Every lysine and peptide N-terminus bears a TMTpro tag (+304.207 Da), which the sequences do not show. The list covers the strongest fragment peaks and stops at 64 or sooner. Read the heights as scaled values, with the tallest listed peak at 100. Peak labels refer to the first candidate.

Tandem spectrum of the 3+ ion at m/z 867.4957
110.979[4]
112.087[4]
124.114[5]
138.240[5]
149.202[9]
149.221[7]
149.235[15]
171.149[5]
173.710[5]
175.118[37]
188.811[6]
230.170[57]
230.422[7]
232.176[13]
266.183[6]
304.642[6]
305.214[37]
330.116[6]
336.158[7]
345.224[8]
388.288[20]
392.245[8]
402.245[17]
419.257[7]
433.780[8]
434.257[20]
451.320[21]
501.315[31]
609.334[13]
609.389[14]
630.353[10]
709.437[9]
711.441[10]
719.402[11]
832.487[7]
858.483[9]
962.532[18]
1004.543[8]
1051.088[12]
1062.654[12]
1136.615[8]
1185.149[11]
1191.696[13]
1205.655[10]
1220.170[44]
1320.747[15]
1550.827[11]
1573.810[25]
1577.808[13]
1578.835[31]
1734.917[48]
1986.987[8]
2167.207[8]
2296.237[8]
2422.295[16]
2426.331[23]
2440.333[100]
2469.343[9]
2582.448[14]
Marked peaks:
175.118,y1 +R
345.224,y3 +GL
402.245,y4 +G
501.315,y5 +V
630.353,y6 +E
1062.654,y7 +K
1191.696,y8 +E
1320.747,y9 +E
1550.827,y11 +TE
1734.917,y13 +PS
2167.207,y14 +K
434.257,b1 +E
433.780,b2 2+ +K
2426.331,b14
2296.237,b13-NH3
112.087,Imm-R-NH3
305.214,intact tag
Rank 1: EKPSTEEEKEVGGLR (high, 99%)
PTMs: only the fixed ones | Chemical formula: C94[13C]21H193N23[15N]6O37 | Monoisotopic mass: 2599.4639 Da | Precursor mass error: +0.5 ppm | Explained intensity: 33% | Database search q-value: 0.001 | Protein match: Zinc transporter SLC39A7 (Slc39a7, Q31125) | Residues: 280-294 | Species: Mus musculus

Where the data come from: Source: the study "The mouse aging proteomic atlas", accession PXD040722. The sample was obtained from Mus musculus. Conditions of this sample: strain: C57BL/6J; genotype: wild type; mixed in run: ages 6, 15, 24 and 30 months. The protease used was trypsin. Mass spectrometer: Orbitrap Fusion Lumos.